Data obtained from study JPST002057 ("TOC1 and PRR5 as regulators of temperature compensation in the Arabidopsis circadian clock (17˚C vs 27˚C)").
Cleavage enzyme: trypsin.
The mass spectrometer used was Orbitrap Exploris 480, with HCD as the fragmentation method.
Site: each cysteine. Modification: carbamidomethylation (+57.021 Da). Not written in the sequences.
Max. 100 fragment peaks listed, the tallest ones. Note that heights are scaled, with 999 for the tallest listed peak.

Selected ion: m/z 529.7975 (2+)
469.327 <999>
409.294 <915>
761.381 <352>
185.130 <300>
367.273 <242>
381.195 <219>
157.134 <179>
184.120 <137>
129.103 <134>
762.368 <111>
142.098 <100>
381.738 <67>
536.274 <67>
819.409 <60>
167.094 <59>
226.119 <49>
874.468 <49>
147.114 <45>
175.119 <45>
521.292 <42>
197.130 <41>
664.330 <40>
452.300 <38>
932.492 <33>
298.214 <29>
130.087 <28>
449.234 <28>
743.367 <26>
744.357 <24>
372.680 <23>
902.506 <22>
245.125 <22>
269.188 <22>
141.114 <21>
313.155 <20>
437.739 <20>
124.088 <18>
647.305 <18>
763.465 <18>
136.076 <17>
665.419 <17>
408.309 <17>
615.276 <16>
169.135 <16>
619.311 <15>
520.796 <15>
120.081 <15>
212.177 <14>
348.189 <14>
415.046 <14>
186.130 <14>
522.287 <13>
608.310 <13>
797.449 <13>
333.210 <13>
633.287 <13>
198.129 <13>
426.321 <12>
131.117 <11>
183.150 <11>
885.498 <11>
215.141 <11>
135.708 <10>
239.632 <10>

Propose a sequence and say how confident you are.
ALLPQSTSNK
Match confidence: almost certain, 99%

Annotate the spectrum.
129.103 y1-H2O
130.087 y1-NH3
147.114 y1
157.134 a2
185.130 b2
298.214 b3
313.155 int. PQS
348.189 y3
372.680 y7-NH3++
381.195 y7++
437.739 y8++
449.234 y4
520.796 precursor-H2O++
521.292 precursor-NH3++
536.274 y5
615.276 int. PQSTSN
647.305 y6-NH3
664.330 y6
743.367 y7-H2O
744.357 y7-NH3
761.381 y7
874.468 y8

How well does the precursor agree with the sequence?
The mass error is +3.5 ppm, as the calculated m/z is 529.7957.

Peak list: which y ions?
y1, y3, y4, y5, y6, y7 and y8.

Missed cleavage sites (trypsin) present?
No missed cleavages.

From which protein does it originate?
Rhodanese-like domain-containing protein 4, chloroplastic (STR4, Q9M158), residues 353 to 362 (shared; other genes: 4).